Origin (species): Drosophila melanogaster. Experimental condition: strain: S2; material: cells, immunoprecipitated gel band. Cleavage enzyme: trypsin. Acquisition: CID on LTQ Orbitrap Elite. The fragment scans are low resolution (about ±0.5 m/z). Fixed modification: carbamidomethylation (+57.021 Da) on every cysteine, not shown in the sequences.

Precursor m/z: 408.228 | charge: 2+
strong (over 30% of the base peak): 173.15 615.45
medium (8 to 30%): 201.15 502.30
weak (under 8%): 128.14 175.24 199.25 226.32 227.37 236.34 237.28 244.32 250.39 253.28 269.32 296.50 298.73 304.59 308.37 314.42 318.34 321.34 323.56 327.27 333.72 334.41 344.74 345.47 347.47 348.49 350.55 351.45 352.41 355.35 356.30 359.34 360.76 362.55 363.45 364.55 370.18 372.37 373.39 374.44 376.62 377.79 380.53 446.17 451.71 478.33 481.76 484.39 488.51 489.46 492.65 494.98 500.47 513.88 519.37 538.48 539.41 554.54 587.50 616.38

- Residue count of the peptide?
  Number of residues: 7.

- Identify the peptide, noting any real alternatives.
  * SLLEEPK	very high

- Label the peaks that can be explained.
  a2 173.15; b2 201.15; y2 244.32; y5++ 308.37; b3 314.42; y3-H2O 355.35; y4 502.30; y5 615.45; y5 M+1 616.38

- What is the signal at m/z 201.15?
  The peak at m/z 201.15 comes from b2, that is, the first 2 residues (SL), charge 1+.

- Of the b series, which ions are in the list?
  b2 and b3.

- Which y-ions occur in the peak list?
  y2, y4 and y5.